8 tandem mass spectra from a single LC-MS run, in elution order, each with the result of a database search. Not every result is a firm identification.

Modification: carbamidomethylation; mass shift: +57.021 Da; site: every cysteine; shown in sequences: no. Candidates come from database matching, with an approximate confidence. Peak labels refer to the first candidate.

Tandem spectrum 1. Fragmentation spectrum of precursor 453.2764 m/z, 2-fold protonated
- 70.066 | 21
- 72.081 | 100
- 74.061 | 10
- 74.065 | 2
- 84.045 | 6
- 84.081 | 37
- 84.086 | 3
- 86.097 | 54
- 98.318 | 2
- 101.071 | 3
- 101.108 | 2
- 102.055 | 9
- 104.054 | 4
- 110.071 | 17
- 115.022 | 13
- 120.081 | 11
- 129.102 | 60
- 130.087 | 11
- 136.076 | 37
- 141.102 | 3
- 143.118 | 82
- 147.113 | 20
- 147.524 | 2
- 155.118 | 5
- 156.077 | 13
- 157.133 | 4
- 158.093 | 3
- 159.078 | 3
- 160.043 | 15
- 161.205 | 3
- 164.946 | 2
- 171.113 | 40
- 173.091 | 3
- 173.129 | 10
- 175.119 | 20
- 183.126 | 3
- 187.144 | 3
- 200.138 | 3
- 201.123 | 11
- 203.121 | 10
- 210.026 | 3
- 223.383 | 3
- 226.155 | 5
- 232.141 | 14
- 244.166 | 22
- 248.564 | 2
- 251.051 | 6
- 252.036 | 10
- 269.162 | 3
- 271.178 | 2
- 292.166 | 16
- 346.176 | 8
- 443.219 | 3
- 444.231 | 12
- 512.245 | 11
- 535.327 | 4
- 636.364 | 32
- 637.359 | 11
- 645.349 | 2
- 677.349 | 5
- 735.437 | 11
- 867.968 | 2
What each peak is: y1 at 147.113; y2 at 244.166; y4 at 535.327; y5 at 636.364; y6 at 735.437; b2 at 171.113; y1-H2O at 129.102; y1-NH3 at 130.087; y2-H2O at 226.155; a2 at 143.118; internal-VT-CO at 173.129; internal-VT at 201.123; internal-YK at 292.166; immonium P at 70.066; immonium V at 72.081; immonium T at 74.061; immonium K-NH3 at 84.081; immonium K at 101.108; immonium Y at 136.076
Suggested sequence: AVVTYKPK (0.70)
Measured neutral mass: 904.538 Da

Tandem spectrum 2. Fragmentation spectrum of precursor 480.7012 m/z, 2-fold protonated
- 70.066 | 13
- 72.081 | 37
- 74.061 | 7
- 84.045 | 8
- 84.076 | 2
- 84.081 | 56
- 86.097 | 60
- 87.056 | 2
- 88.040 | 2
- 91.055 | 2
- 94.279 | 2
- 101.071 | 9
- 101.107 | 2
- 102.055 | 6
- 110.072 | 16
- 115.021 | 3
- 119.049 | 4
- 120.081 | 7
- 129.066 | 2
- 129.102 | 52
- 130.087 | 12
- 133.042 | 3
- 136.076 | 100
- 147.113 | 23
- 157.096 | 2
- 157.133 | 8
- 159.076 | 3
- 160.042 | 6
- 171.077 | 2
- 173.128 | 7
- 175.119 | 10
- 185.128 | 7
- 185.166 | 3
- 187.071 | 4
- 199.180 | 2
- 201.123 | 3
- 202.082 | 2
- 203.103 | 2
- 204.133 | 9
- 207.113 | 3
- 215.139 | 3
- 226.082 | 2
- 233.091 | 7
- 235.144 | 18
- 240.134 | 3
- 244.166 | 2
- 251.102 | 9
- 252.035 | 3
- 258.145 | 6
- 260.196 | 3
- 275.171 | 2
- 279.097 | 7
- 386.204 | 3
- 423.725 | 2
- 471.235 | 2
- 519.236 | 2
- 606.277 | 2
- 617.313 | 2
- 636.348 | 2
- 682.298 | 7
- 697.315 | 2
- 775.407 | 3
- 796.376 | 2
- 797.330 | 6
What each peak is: y1 at 147.113; y2 at 275.171; y4 at 519.236; y5 at 682.298; y6 at 797.330; b2 at 279.097; y1-H2O at 129.102; y1-NH3 at 130.087; y2-NH3 at 258.145; y3-H2O at 386.204; a2 at 251.102; immonium E-H2O at 84.045; immonium K-NH3 at 84.081; immonium D at 88.040; immonium Q at 101.071; immonium K at 101.107; immonium E at 102.055; immonium Y at 136.076
Suggested sequence: YDYDEQK (0.80)
Measured neutral mass: 959.388 Da

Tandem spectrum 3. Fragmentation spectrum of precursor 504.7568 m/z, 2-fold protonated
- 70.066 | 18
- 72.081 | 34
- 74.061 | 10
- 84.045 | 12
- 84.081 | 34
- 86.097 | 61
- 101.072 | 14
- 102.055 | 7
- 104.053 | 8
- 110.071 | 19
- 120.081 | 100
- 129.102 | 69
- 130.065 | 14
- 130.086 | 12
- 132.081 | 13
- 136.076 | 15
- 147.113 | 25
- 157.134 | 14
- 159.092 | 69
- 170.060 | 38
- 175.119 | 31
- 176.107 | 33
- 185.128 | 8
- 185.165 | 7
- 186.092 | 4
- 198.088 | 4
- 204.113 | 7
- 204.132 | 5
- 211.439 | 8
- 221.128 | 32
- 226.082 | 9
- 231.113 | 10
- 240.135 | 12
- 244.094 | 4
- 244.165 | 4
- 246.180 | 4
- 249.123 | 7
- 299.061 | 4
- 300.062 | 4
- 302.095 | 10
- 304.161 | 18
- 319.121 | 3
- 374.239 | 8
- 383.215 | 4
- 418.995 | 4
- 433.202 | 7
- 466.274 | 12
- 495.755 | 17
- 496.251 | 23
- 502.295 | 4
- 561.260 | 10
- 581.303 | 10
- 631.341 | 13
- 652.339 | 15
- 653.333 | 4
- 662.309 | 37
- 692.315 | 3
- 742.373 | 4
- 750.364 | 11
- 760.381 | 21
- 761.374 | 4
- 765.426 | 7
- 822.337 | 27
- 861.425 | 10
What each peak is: y1 at 147.113; y2 at 246.180; y4 at 374.239; y5 at 502.295; y6 at 631.341; y7 at 760.381; y8 at 861.425; b2 at 249.123; y1-H2O at 129.102; y1-NH3 at 130.086; y7-H2O at 742.373; b2-H2O at 231.113; a2 at 221.128; immonium V at 72.081; immonium T at 74.061; immonium E-H2O at 84.045; immonium K-NH3 at 84.081; immonium Q at 101.072; immonium E at 102.055; immonium F at 120.081
Suggested sequence: FTEEQGAVK (0.90)
Chemical formula: C44H69N11O16 | Share of listed intensity explained: 40% | Bonds covered: 7 of 8 | Measured neutral mass: 1007.499 Da | Order not fixed by the main ion series: G6-A7
Probably mixed in: WCTQEER, 2+, precursor 504.71. Ions: y1 at 175.119; y2 at 304.161; y3 at 433.202; y4 at 561.260; y5 at 662.309; y6 at 822.337

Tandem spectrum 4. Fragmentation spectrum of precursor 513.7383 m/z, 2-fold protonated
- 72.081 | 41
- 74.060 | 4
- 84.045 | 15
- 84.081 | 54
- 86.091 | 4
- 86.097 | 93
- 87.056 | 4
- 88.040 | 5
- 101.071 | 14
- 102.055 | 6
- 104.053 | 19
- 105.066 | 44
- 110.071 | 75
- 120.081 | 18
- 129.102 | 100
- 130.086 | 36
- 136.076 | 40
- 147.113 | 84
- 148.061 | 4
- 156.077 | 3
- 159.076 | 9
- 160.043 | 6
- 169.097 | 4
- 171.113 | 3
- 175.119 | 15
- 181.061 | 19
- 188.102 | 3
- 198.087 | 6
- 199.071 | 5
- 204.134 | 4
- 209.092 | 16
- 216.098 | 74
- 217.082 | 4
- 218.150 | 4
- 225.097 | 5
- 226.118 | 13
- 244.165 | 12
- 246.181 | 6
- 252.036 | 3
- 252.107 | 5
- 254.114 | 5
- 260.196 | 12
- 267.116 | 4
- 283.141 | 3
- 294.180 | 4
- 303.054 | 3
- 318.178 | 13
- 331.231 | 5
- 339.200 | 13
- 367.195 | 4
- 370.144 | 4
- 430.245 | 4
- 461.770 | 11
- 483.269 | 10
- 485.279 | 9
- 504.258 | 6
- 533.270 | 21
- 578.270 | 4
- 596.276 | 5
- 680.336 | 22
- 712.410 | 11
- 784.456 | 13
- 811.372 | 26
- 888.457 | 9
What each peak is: y1 at 147.113; y3 at 318.178; y5 at 533.270; y6 at 680.336; y7 at 811.372; b2 at 216.098; y1-H2O at 129.102; y1-NH3 at 130.086; b2-H2O at 198.087; b2-NH3 at 199.071; a2 at 188.102; immonium Q-NH3 at 84.045; immonium K-NH3 at 84.081; immonium N at 87.056; immonium Q at 101.071; immonium M at 104.053; immonium F at 120.081
Suggested sequence: SQMFSQGNK (0.85)
Chemical formula: C42H67N13O15S | Share of listed intensity explained: 47% | Bonds covered: 5 of 8 | Measured neutral mass: 1025.462 Da | Order not fixed by the main ion series: S1-Q2, S5-Q6, G7-N8

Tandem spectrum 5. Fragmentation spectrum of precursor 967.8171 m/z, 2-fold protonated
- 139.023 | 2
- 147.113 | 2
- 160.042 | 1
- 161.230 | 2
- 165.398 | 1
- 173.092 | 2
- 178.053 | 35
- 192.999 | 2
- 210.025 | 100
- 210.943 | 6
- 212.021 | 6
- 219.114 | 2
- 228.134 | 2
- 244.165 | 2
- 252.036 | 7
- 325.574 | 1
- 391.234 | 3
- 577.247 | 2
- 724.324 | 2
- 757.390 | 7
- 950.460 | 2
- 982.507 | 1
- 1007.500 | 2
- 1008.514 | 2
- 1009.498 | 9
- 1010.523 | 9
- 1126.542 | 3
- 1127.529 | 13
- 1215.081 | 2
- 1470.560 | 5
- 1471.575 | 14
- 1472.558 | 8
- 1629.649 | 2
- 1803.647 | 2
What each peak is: no assignments
Suggested sequence: no confident match
Measured neutral mass: 1933.620 Da

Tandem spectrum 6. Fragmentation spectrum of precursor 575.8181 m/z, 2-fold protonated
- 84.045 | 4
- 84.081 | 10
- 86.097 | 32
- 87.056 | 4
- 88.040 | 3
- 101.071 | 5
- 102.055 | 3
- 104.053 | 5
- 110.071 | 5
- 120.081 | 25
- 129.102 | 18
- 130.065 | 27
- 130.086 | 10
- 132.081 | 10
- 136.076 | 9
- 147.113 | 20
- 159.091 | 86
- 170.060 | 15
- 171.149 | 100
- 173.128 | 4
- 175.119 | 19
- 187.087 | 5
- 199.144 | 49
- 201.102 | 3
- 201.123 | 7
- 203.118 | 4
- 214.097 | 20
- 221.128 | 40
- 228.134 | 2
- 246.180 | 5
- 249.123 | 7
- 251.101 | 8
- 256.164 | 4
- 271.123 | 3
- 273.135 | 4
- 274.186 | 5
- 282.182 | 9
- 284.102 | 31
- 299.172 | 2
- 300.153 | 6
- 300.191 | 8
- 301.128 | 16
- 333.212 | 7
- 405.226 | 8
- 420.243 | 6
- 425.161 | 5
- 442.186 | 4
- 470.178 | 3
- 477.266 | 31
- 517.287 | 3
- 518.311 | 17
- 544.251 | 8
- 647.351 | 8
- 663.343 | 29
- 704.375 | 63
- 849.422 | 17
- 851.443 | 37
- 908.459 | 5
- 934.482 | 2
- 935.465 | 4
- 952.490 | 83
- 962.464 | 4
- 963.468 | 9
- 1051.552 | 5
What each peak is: y1 at 175.119; y2 at 274.186; y3 at 405.226; y4 at 518.311; y5 at 647.351; y6 at 704.375; y7 at 851.443; y8 at 952.490; y9 at 1051.552; b2 at 199.144; b3 at 300.191; y8-H2O at 934.482; y8-NH3 at 935.465; b3-H2O at 282.182; a2 at 171.149; internal-VT-CO at 173.128; internal-VT at 201.123; internal-TF-CO at 221.128; internal-TF at 249.123; internal-GEL at 300.153; immonium E-H2O at 84.045; immonium L/I at 86.097; immonium E at 102.055; immonium M at 104.053; immonium F at 120.081
Suggested sequence: VVTFGELMVR (0.99)
Chemical formula: C52H87N13O14S | Share of listed intensity explained: 54% | Bonds covered: 9 of 9 | Measured neutral mass: 1149.622 Da | Order not fixed by the main ion series: none
Probably mixed in: WNWWGSSVK, 2+, precursor 575.28. Ions: y1 at 147.113; y2 at 246.180; b2 at 301.128; y3 at 333.212; y4 at 420.243; y5 at 477.266; y6 at 663.343; y7 at 849.422; y8 at 963.468

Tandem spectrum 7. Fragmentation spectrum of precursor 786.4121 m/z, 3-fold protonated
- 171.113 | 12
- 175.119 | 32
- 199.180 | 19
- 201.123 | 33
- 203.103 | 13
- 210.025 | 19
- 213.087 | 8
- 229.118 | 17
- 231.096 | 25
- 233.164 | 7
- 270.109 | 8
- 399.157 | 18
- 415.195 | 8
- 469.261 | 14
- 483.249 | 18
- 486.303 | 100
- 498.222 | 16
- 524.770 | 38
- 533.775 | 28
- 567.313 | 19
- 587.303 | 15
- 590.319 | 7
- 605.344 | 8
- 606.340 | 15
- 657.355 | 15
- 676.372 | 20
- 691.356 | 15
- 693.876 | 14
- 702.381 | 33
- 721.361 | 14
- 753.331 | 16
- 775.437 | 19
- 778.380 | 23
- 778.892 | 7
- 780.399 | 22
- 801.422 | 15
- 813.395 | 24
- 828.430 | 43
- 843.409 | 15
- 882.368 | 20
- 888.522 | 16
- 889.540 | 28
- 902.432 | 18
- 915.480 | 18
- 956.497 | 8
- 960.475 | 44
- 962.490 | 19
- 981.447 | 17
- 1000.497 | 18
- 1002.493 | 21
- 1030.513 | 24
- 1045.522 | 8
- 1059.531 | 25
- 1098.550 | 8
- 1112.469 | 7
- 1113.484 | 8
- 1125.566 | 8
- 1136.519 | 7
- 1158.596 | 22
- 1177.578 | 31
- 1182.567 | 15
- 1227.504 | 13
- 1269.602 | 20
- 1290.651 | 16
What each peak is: y5 at 587.303; y7 at 813.395; y8 at 960.475; y9 at 1059.531; b2 at 231.096; b10 at 1098.550; b2-H2O at 213.087; b3-H2O at 270.109; b11-H2O²⁺ at 590.319; a2 at 203.103; p-H2O³⁺ at 780.399
Suggested sequence: ETGLEKPETLVTVFPEPEDVK (0.80)
Measured neutral mass: 2356.214 Da

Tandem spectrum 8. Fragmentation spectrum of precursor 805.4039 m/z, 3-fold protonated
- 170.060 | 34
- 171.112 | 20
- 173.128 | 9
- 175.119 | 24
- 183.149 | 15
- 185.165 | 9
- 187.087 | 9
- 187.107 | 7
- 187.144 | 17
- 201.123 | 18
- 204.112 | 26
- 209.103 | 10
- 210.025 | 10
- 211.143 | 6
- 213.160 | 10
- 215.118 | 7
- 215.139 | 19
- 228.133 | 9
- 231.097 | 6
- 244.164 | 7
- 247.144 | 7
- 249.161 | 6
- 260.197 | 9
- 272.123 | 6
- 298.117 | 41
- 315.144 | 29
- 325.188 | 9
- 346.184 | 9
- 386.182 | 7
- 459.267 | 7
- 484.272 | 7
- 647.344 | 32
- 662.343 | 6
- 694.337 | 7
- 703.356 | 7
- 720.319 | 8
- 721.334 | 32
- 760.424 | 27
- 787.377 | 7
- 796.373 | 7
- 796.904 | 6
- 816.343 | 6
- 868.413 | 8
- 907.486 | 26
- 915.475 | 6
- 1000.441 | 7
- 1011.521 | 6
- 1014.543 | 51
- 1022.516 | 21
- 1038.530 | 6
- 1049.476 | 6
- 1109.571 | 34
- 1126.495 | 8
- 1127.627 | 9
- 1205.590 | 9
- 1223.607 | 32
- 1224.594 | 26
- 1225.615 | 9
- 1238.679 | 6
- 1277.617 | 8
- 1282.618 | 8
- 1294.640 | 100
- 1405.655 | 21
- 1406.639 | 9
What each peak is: no assignments
Suggested sequence: unknown
Measured neutral mass: 2413.190 Da

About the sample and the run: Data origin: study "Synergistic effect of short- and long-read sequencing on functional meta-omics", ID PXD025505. Experimental condition: organism: human gut metagenome; material: feces; clinical group: healthy; extract: protein fraction from sequential DNA/RNA/protein extraction, in-gel tryptic digest. For digestion, trypsin was used. MS instrument: Q Exactive HF.